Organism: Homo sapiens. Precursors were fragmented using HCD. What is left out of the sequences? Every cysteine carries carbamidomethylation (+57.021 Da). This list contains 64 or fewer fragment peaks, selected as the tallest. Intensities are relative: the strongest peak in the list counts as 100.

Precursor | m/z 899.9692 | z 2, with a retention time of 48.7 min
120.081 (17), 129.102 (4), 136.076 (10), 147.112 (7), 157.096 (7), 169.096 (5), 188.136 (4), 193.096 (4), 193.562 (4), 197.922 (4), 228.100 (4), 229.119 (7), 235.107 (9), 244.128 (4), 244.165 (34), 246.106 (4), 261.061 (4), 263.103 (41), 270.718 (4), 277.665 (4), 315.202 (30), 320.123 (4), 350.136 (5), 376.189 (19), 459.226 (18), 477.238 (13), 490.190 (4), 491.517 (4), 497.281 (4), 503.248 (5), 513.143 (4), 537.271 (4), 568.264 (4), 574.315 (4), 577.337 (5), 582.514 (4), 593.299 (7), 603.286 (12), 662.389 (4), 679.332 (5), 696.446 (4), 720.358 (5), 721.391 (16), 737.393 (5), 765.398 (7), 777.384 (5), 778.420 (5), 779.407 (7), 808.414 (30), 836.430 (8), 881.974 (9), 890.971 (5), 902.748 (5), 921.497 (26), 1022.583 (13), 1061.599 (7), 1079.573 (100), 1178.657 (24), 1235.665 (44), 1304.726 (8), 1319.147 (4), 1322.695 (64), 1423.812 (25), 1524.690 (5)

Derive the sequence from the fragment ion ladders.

The precursor at m/z 899.9692, charge 2+, has a neutral mass of 1797.924 Da.

y-ion ladder, read starting at the C-terminus, from H2O plus a proton (19.018):
y1 147.112: +128.094 = K
y2 244.165: +97.053 = P
y3 315.202: +71.037 = A
y5 577.337: +262.135 = a gap, perhaps V + Y
y7 721.391: +144.054 = a gap, perhaps G + S
y8 808.414: +87.023 = S
y9 921.497: +113.083 = L/I
y11 1079.573: +158.076 = a gap, perhaps A + S, or G + T
y12 1178.657: +99.084 = V
y13 1235.665: +57.008 = G
y14 1322.695: +87.030 = S
The whole peptide (MH+) lies 476.24 above the last y ion, matching a stretch that the mass alone does not identify

b ions: N-terminus first, starting mass one proton (1.007):
b2 263.103: +262.096 = a gap, perhaps D + F, or M + M
b3 376.189: +113.086 = L/I
b4 477.238: +101.049 = T
b ion 720.358: +243.120 = a gap, perhaps D + K, or G + W, or R + S
b ion 777.384: +57.026 = G

b 777.384 plus y 921.497 differs from the neutral mass plus two protons by 101.06 = T

So far the sequence reads <gap 262.096>LTSGVGTLS<gap 144.054><gap 262.135>APK, with masses in place of the unread parts. Any L could be I.

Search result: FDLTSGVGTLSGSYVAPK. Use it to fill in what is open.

- FD: calculated 262.095, observed 262.096
- GS: calculated 144.053, observed 144.054
- YV: calculated 262.132, observed 262.135
The peptide's calculated mass is 1797.915 Da.

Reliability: 99%
Peak assignments: y11+ 1079.573, y14+ 1322.695, y13+ 1235.665, b2+ 263.103, y2+ 244.165, y8+ 808.414, y3+ 315.202, y9+ 921.497, y12+ 1178.657, b3+ 376.189, b4-H2O+ 459.226, F immonium 120.081, y7+ 721.391, b4+ 477.238, b6-H2O+ 603.286, Y immonium 136.076, a2+ 235.107, y1+ 147.112, int(DL) 229.119, int(GV) 157.096, y5+ 577.337, b8+ 777.384, b7+ 720.358, prec-H2O++ 890.971, int(AP) 169.096, y1-H2O+ 129.102, int(SGV) 244.128